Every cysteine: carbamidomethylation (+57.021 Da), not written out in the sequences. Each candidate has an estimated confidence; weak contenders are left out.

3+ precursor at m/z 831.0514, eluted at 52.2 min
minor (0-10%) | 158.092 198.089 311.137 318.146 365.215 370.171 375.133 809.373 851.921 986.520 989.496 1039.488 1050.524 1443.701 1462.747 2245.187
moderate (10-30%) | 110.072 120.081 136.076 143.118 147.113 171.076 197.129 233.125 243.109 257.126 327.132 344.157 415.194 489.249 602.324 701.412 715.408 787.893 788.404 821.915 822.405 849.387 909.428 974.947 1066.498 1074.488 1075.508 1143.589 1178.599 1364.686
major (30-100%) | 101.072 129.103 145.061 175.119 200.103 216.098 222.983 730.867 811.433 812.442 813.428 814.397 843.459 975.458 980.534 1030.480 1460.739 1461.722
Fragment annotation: 175.119 = y1 +R; 489.249 = y4 +QGE; 602.324 = y5 +L; 715.408 = y6 +L; 843.459 = y7 +Q; 980.534 = y8 +H; 1143.589 = y9 +Y; 1460.739 = y12 +PGY; 730.867 = y12++; 787.893 = y13++ +N; 851.921 = y14++ +Q; 909.428 = y15++ +D; 974.947 = y16++ +M; 1074.488 = y18++ +AQ; 145.061 = b2 +SG; 216.098 = b3 +A; 344.157 = b4 +Q; 415.194 = b5 +A; 158.092 = y1-NH3; 1443.701 = y12-NH3; 1030.480 = y17-NH3++; 198.089 = b3-H2O; 327.132 = b4-NH3; 200.103 = AQ internal; 243.109 = QN internal; 257.126 = GAQ internal; 318.146 = PGY internal; 375.133 = QMD internal; 101.072 = imm. Q; 110.072 = imm. H; 136.076 = imm. Y
Candidate: SGAQAQMDQNPGYYHQLLQGER [confident, 99%]
Elemental formula: C105H159N33O36S
Calculated mass: 2490.1346 Da
Error: -0.9 ppm
Explained intensity: 58%
Source protein: Growth hormone-regulated TBC protein 1 (GRTP1, Q5TC63)
Protein positions: 82-103
Protein's organism: Homo sapiens

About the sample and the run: Taxonomy: Homo sapiens. The sample: material: liver tissue; method: LC-MS/MS, Q Exactive HF. Fragmented using HCD.